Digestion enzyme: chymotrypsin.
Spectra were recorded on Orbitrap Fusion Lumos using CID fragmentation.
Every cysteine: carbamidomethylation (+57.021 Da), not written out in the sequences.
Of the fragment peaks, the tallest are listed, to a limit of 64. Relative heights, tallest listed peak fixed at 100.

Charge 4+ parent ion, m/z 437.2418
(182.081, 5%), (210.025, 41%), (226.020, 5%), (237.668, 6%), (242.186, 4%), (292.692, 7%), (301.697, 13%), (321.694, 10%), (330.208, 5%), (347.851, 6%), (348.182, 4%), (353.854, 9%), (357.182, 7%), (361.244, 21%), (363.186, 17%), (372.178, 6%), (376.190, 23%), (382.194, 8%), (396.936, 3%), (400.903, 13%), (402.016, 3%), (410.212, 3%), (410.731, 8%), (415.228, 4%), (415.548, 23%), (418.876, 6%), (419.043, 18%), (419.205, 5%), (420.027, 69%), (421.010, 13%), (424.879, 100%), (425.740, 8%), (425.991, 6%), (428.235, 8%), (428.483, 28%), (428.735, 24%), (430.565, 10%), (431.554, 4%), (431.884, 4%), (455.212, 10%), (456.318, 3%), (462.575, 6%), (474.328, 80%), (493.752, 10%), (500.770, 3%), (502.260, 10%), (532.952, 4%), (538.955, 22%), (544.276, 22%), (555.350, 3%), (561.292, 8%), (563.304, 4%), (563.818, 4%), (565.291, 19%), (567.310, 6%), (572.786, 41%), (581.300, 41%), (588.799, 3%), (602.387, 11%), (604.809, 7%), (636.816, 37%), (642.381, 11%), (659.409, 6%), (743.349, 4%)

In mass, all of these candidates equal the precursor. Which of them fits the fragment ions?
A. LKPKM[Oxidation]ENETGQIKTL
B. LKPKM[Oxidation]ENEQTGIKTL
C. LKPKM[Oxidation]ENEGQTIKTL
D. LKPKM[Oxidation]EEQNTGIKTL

Select A (LKPKM[Oxidation]ENETGQIKTL). Compare the matched b and y ions: 18 for A, 10 for B, 10 for C and 10 for D.

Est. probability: 98%
Identified fragments: 361.244 (y3) | 474.328 (y4) | 237.668 (y4++) | 602.387 (y5) | 301.697 (y5++) | 659.409 (y6) | 330.208 (y6++) | 502.260 (y13+++) | 242.186 (b2) | 493.752 (b8++) | 544.276 (b9++) | 363.186 (b9+++) | 572.786 (b10++) | 382.194 (b10+++) | 636.816 (b11++) | 424.879 (b11+++) | 462.575 (b12+++) | 538.955 (b14+++) | 456.318 (y4-H2O) | 292.692 (y5-H2O++) | 642.381 (y6-NH3) | 321.694 (y6-NH3++)